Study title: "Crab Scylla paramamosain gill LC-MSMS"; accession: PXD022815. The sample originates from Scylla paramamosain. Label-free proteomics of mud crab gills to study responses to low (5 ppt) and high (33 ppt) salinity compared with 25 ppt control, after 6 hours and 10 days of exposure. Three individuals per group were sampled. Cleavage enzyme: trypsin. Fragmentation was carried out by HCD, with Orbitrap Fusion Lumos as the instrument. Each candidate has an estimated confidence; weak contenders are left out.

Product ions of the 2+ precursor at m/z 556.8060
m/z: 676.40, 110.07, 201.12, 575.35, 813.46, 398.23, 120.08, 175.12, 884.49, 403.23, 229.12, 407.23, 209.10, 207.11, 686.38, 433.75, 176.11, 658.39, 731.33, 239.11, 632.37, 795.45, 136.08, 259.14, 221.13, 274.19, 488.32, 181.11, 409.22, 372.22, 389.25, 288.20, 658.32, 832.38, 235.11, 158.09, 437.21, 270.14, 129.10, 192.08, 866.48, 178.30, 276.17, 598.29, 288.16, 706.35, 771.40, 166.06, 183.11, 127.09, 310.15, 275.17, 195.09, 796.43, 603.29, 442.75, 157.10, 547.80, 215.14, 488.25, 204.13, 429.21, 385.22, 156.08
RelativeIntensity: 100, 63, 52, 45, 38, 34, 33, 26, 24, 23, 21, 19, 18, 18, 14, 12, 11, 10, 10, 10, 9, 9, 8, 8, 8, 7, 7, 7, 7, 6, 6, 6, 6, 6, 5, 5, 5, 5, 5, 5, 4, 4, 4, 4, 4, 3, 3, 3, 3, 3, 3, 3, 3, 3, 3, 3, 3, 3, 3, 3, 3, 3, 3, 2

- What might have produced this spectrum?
  DLAHTSVLTR
Match probability: 0.99

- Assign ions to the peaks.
  110.07: imm(H), 158.09: y1-NH3, 175.12: y1, 181.11: int AH-CO, 201.12: a2, 209.10: int AH, 215.14: int LT, 229.12: b2, 239.11: int HT, 259.14: y2-NH3, 270.14: int TSV-H2O, 276.17: y2, 288.16: int TSV, 310.15: int AHT, 372.22: y3-NH3, 389.25: y3, 398.23: y7-H2O(2+), 407.23: y7(2+), 409.22: a4, 433.75: y8-H2O(2+), 437.21: b4, 442.75: y8(2+), 488.32: y4, 547.80: precursor-H2O(2+), 575.35: y5, 658.39: y6-H2O, 676.40: y6, 706.35: b7-H2O, 795.45: y7-H2O, 796.43: y7-NH3, 813.46: y7, 866.48: y8-H2O, 884.49: y8

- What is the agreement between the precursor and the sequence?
  The theoretical m/z is 556.8066, which gives an error of -1.0 ppm.

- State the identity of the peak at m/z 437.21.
  The ion observed at m/z 437.21 is b4. It represents the first 4 residues (DLAH), charge 1+.